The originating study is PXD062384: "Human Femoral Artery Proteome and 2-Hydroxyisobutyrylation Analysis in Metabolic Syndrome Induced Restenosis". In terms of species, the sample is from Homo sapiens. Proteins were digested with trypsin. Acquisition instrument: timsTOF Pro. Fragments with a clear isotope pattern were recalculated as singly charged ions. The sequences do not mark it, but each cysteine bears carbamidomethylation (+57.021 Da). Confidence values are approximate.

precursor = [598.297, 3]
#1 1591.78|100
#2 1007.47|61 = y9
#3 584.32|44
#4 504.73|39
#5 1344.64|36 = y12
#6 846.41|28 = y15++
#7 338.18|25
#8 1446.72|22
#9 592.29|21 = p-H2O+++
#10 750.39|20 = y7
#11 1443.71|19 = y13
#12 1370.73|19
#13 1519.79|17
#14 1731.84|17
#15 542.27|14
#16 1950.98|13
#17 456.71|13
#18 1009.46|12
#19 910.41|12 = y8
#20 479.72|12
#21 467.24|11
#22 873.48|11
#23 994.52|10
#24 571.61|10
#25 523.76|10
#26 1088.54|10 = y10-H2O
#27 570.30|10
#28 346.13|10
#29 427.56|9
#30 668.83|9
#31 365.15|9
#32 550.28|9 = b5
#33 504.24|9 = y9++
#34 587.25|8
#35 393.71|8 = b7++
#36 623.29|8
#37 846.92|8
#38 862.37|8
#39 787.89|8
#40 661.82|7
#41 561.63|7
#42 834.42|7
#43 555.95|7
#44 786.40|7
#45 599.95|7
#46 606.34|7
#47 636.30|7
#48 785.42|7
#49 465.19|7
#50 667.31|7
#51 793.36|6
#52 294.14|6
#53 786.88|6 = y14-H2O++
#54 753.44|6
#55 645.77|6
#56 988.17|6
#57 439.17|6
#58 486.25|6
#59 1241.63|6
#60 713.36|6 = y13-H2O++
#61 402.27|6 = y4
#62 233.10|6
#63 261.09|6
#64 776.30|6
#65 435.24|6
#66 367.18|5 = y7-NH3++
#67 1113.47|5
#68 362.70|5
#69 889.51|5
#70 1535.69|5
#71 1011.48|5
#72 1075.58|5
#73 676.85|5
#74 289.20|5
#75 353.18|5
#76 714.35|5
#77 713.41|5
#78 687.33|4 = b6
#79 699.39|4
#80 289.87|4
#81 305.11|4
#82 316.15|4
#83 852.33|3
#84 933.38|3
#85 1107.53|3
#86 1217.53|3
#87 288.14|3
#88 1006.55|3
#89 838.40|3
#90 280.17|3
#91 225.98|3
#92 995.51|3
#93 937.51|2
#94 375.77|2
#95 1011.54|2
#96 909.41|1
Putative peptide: TTFVTHVPCTSCAAIK - very strong, 99%
Calculated monoisotopic mass: 1791.8648 Da | Intensity explained: 26% | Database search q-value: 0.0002 | Organism: Homo sapiens | Observed mass: 1791.869 Da | Order not fixed by the main ion series: T2-F3, T10-C12, A13-K16